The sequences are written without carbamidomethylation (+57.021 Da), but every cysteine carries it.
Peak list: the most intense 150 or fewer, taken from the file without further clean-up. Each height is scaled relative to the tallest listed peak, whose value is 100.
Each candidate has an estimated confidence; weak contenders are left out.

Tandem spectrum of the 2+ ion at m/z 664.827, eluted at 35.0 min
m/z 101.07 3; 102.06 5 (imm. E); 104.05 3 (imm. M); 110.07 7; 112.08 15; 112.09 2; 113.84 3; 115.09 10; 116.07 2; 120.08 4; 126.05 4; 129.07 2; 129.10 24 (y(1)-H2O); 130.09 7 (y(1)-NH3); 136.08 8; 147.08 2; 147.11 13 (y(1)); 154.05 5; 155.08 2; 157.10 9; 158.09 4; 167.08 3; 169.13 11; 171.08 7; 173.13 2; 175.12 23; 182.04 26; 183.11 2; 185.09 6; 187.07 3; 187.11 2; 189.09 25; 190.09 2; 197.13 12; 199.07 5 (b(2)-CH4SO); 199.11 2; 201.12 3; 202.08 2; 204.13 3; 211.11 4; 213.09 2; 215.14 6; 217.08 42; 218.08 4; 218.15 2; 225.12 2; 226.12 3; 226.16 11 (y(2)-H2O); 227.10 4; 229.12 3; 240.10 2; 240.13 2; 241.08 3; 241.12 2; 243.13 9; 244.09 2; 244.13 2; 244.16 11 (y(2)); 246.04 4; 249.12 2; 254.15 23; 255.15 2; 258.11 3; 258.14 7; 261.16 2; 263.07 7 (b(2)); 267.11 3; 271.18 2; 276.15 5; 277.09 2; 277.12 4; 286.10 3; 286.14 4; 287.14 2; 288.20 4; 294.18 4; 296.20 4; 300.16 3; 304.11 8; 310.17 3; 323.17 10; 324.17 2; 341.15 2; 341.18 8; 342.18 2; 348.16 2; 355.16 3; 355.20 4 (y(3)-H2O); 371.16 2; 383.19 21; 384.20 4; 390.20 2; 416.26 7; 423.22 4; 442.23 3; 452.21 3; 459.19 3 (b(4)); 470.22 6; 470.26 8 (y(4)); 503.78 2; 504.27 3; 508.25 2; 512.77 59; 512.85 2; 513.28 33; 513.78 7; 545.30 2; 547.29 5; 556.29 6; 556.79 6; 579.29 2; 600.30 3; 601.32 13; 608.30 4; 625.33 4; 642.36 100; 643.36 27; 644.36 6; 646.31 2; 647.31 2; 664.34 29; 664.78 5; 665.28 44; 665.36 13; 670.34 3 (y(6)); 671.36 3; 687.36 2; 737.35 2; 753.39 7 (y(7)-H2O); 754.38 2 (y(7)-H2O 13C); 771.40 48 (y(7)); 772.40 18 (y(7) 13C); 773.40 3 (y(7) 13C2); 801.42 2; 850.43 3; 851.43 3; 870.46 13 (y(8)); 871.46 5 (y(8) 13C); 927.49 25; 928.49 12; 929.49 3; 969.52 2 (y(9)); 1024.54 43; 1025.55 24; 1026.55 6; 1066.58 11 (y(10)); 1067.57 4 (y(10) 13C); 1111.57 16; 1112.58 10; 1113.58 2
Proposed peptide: DM(ox)PVVTAEPEPK (very strong, 99%)
Elemental formula: C57H93N13O21S
Monoisotopic mass: 1327.6330 Da
Share of listed intensity explained: 17%
Species: Homo sapiens
Precursor neutral mass: 1327.639 Da
Residues whose order the peaks leave open: D1-M2, A7-E8, P9-E10

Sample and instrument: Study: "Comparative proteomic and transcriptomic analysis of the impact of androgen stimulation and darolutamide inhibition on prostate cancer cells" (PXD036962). Taxon: Homo sapiens. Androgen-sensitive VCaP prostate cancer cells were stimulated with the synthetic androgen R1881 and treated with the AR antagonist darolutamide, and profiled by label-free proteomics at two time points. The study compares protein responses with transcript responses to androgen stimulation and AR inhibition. Recorded for this sample: strain: VCaP; material: prostate cancer cell line. Protease: trypsin. The instrument was Q Exactive Plus, and the fragmentation method was HCD.